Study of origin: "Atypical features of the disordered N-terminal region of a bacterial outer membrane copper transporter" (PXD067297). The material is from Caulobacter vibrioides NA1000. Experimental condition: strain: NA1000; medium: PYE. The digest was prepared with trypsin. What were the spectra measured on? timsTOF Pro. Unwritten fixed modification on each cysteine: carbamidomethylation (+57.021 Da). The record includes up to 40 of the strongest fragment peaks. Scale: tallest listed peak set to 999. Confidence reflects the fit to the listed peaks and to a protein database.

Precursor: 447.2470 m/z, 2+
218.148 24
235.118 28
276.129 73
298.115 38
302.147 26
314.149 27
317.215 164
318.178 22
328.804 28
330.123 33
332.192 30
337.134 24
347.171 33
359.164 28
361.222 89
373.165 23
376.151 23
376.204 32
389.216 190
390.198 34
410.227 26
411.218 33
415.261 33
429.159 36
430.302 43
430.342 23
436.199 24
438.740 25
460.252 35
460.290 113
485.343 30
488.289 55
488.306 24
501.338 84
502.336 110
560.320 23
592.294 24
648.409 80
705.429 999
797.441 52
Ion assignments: 218.15 = y2 | 317.22 = y3 | 430.30 = y4 | 501.34 = y5 | 648.41 = y6 | 705.43 = y7 | 410.23 = y8-NH3^2+ | 438.74 = p-NH3^2+ | 389.22 = int GFAL
Candidate: GMGFALVAK
Assignment confidence: 0.99
Molecular formula: C41H68N10O10S
Calculated monoisotopic mass: 892.4841 Da
Error: -5.2 ppm
Share of listed intensity explained: 58%
Backbone bonds with an ion: 6 of 8
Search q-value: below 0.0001
Peptide ends: one end was not made by the enzyme